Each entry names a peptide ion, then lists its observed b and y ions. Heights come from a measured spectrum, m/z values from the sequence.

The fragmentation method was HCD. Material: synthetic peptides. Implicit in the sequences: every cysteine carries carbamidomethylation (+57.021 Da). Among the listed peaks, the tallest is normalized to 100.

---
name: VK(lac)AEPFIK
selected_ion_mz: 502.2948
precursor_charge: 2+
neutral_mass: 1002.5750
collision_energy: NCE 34
peak_list:
- [147.113, 44, "y1"]
- [260.197, 29, "y2"]
- [299.166, 3, "b5 2+"]
- [300.192, 42, "b2"]
- [371.229, 17, "b3"]
- [407.265, 7, "y3"]
- [452.761, 18, "y7 2+"]
- [500.271, 16, "b4"]
- [504.318, 100, "y4"]
- [597.324, 4, "b5"]
- [633.361, 13, "y5"]
- [704.398, 90, "y6"]
- [744.393, 7, "b6"]
- [904.514, 41, "y7"]

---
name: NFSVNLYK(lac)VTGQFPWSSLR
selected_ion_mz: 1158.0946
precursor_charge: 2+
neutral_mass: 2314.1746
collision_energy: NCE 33
peak_list:
- [175.119, 23, "y1"]
- [262.119, 50, "b2"]
- [288.203, 7, "y2"]
- [349.151, 12, "b3"]
- [375.235, 15, "y3"]
- [448.219, 5, "b4"]
- [462.267, 16, "y4"]
- [562.262, 6, "b5"]
- [648.335, 7, "b11 2+"]
- [648.346, 7, "y5"]
- [675.346, 17, "b6"]
- [745.399, 73, "y6"]
- [838.409, 5, "b7"]
- [892.468, 42, "y7"]
- [1020.526, 13, "y8"]
- [1038.526, 6, "b8"]
- [1077.548, 62, "y9"]
- [1178.595, 100, "y10"]
- [1277.664, 81, "y11"]
- [1477.780, 77, "y12"]
- [1640.843, 52, "y13"]
- [1753.927, 14, "y14"]
- [1867.970, 23, "y15"]

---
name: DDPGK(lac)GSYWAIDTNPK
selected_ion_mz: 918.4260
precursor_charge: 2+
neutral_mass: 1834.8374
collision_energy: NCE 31
peak_list:
- [147.113, 97, "y1"]
- [231.061, 11, "b2"]
- [244.166, 50, "y2"]
- [328.114, 15, "b3"]
- [459.256, 62, "y4"]
- [574.283, 50, "y5"]
- [585.251, 100, "b5"]
- [626.304, 4, "y11 2+"]
- [642.273, 15, "b6"]
- [687.367, 36, "y6"]
- [689.302, 13, "b12 2+"]
- [726.362, 13, "y12 2+"]
- [754.873, 12, "y13 2+"]
- [758.404, 66, "y7"]
- [803.399, 59, "y14 2+"]
- [892.368, 7, "b8"]
- [944.484, 22, "y8"]
- [1078.448, 2, "b9"]
- [1107.547, 28, "y9"]
- [1194.579, 19, "y10"]
- [1251.600, 65, "y11"]
- [1451.717, 6, "y12"]
- [1508.738, 3, "y13"]

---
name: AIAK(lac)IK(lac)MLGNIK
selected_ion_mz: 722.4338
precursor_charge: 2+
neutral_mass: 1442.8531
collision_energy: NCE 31
peak_list:
- [147.113, 79, "y1"]
- [185.128, 83, "b2"]
- [256.166, 100, "b3"]
- [260.197, 23, "y2"]
- [374.240, 17, "y3"]
- [385.245, 35, "b6 2+"]
- [431.261, 52, "y4"]
- [456.282, 42, "b4"]
- [494.797, 5, "y8 2+"]
- [544.345, 36, "y5"]
- [569.366, 7, "b5"]
- [592.839, 4, "b10 2+"]
- [594.855, 8, "y9 2+"]
- [630.373, 6, "y10 2+"]
- [649.381, 4, "b11 2+"]
- [675.386, 39, "y6"]
- [769.482, 1, "b6"]
- [875.502, 80, "y7"]
- [900.522, 5, "b7"]
- [988.586, 85, "y8"]
- [1184.671, 1, "b10"]
- [1259.739, 44, "y10"]
- [1372.823, 1, "y11"]

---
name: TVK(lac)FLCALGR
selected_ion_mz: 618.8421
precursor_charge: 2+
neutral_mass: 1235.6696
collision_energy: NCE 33
peak_list:
- [175.119, 100, "y1"]
- [201.123, 19, "b2"]
- [232.140, 17, "y2"]
- [401.239, 17, "b3"]
- [416.262, 8, "y4"]
- [1036.561, 9, "y8"]

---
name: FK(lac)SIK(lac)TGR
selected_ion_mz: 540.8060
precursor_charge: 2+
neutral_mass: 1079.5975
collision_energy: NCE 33
peak_list:
- [175.119, 13, "y1"]
- [232.140, 3, "y2"]
- [333.188, 7, "y3"]
- [348.192, 13, "b2"]
- [435.224, 5, "b3"]
- [467.272, 4, "y7 2+"]
- [533.304, 23, "y4"]
- [646.388, 11, "y5"]
- [733.420, 100, "y6"]
- [933.536, 10, "y7"]

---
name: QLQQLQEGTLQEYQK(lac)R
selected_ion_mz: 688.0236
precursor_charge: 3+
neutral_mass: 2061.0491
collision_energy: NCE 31
peak_list:
- [175.119, 100, "y1"]
- [242.150, 40, "b2"]
- [333.682, 6, "y4 2+"]
- [370.208, 32, "b3"]
- [375.235, 17, "y2"]
- [398.203, 7, "y5 2+"]
- [462.233, 3, "y6 2+"]
- [498.267, 24, "b4"]
- [503.294, 31, "y3"]
- [518.775, 1, "y7 2+"]
- [569.299, 3, "y8 2+"]
- [611.351, 18, "b5"]
- [666.357, 68, "y4"]
- [739.410, 15, "b6"]
- [795.400, 80, "y5"]
- [868.452, 2, "b7"]
- [923.458, 73, "y6"]
- [925.474, 9, "b8"]
- [944.476, 2, "b15 2+"]
- [1026.521, 8, "b9"]
- [1036.542, 15, "y7"]
- [1137.590, 3, "y8"]
- [1194.611, 7, "y9"]
- [1323.654, 3, "y10"]
- [1564.797, 1, "y12"]

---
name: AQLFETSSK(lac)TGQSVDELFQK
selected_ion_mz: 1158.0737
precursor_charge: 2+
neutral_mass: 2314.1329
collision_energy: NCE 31
peak_list:
- [147.113, 35, "y1"]
- [200.103, 94, "b2"]
- [275.171, 18, "y2"]
- [313.187, 100, "b3"]
- [422.240, 55, "y3"]
- [460.255, 20, "b4"]
- [535.324, 25, "y4"]
- [583.290, 8, "b10 2+"]
- [589.298, 11, "b5"]
- [664.366, 25, "y5"]
- [675.830, 7, "b12 2+"]
- [690.346, 9, "b6"]
- [726.372, 10, "y12 2+"]
- [777.378, 4, "b7"]
- [779.393, 34, "y6"]
- [813.404, 8, "y14 2+"]
- [826.394, 8, "b15 2+"]
- [863.928, 10, "y15 2+"]
- [864.410, 2, "b8"]
- [878.462, 23, "y7"]
- [928.450, 7, "y16 2+"]
- [965.494, 30, "y8"]
- [1001.984, 9, "y17 2+"]
- [1058.526, 2, "y18 2+"]
- [1085.021, 2, "b19 2+"]
- [1093.552, 13, "y9"]
- [1150.574, 61, "y10"]
- [1165.573, 18, "b10"]
- [1251.622, 63, "y11"]
- [1437.686, 3, "b13"]
- [1451.738, 21, "y12"]
- [1538.770, 40, "y13"]
- [1625.802, 15, "y14"]
- [1651.781, 3, "b15"]
- [1726.849, 13, "y15"]
- [1855.892, 9, "y16"]

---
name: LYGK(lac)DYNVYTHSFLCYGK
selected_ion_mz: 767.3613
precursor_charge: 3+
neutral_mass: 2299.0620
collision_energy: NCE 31
peak_list:
- [147.113, 88, "y1"]
- [204.134, 52, "y2"]
- [277.155, 48, "b2"]
- [334.176, 24, "b3"]
- [367.198, 100, "y3"]
- [463.716, 10, "b7 2+"]
- [527.228, 1, "y4"]
- [534.292, 19, "b4"]
- [556.763, 22, "y9 2+"]
- [645.306, 14, "b10 2+"]
- [649.319, 13, "b5"]
- [687.829, 8, "y11 2+"]
- [757.352, 7, "b12 2+"]
- [830.886, 11, "b13 2+"]
- [887.428, 9, "b14 2+"]
- [983.954, 3, "y15 2+"]

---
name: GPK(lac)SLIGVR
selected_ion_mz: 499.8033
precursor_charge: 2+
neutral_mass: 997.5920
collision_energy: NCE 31
peak_list:
- [155.081, 30, "b2"]
- [175.119, 35, "y1"]
- [274.187, 4, "y2"]
- [331.209, 31, "y3"]
- [355.198, 60, "b3"]
- [422.766, 4, "y7 2+"]
- [442.230, 9, "b4"]
- [444.293, 29, "y4"]
- [471.293, 46, "y8 2+"]
- [555.314, 1, "b5"]
- [557.377, 23, "y5"]
- [644.409, 100, "y6"]
- [668.398, 2, "b6"]
- [824.488, 4, "b8"]
- [844.525, 38, "y7"]

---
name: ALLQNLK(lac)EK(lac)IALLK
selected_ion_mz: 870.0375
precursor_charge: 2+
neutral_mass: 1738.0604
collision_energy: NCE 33
peak_list:
- [147.113, 41, "y1"]
- [185.128, 100, "b2"]
- [260.197, 32, "y2"]
- [298.213, 30, "b3"]
- [373.281, 29, "y3"]
- [444.318, 66, "y4"]
- [540.314, 14, "b5"]
- [557.402, 21, "y5"]
- [653.398, 9, "b6"]
- [757.518, 31, "y6"]
- [886.561, 58, "y7"]
- [1086.677, 77, "y8"]
- [1182.673, 15, "b9"]
- [1199.761, 39, "y9"]
- [1313.804, 74, "y10"]
- [1441.862, 21, "y11"]
- [1554.947, 13, "y12"]

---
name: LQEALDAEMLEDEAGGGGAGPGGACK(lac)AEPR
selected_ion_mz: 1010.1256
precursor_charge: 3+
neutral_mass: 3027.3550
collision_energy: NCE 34
peak_list:
- [175.119, 31, "y1"]
- [242.150, 22, "b2"]
- [272.172, 100, "y2"]
- [371.193, 14, "b3"]
- [401.214, 9, "y3"]
- [442.230, 15, "b4"]
- [472.251, 17, "y4"]
- [555.314, 5, "b5"]
- [586.280, 35, "y11 2+"]
- [670.341, 10, "b6"]
- [672.367, 11, "y5"]
- [741.378, 4, "b7"]
- [870.420, 17, "b8"]
- [960.457, 17, "y8"]
- [1001.461, 12, "b9"]
- [1017.478, 26, "y9"]
- [1114.545, 68, "b10"]
- [1171.552, 68, "y11"]
- [1243.588, 10, "b11"]
- [1299.611, 8, "y13"]
- [1356.632, 13, "y14"]
- [1358.614, 9, "b12"]
- [1413.654, 8, "y15"]
- [1470.675, 7, "y16"]

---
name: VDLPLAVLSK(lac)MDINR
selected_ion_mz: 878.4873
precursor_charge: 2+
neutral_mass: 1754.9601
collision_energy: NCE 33
peak_list:
- [175.119, 22, "y1"]
- [215.103, 17, "b2"]
- [289.162, 13, "y2"]
- [328.187, 7, "b3"]
- [402.246, 29, "y3"]
- [425.239, 13, "b4"]
- [517.273, 18, "y4"]
- [538.324, 4, "b5"]
- [609.361, 12, "b6"]
- [648.313, 22, "y5"]
- [708.429, 8, "b7"]
- [714.898, 6, "y12 2+"]
- [848.429, 24, "y6"]
- [935.461, 87, "y7"]
- [1048.546, 100, "y8"]
- [1147.614, 69, "y9"]
- [1218.651, 68, "y10"]
- [1331.735, 20, "y11"]
- [1428.788, 47, "y12"]

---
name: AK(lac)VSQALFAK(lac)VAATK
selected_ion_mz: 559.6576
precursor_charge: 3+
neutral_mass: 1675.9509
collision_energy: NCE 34
peak_list:
- [147.113, 26, "y1"]
- [248.160, 27, "y2"]
- [272.160, 70, "b2"]
- [293.663, 6, "b5 2+"]
- [319.198, 35, "y3"]
- [329.182, 9, "b6 2+"]
- [345.213, 12, "y6 2+"]
- [371.229, 54, "b3"]
- [380.732, 4, "y7 2+"]
- [390.235, 55, "y4"]
- [454.266, 12, "y8 2+"]
- [458.261, 8, "b4"]
- [489.303, 60, "y5"]
- [586.320, 25, "b5"]
- [657.357, 97, "b6"]
- [689.419, 54, "y6"]
- [703.406, 16, "y13 2+"]
- [760.456, 91, "y7"]
- [770.441, 26, "b7"]
- [907.525, 100, "y8"]
- [917.509, 5, "b8"]
- [988.546, 6, "b9"]
- [1020.609, 8, "y9"]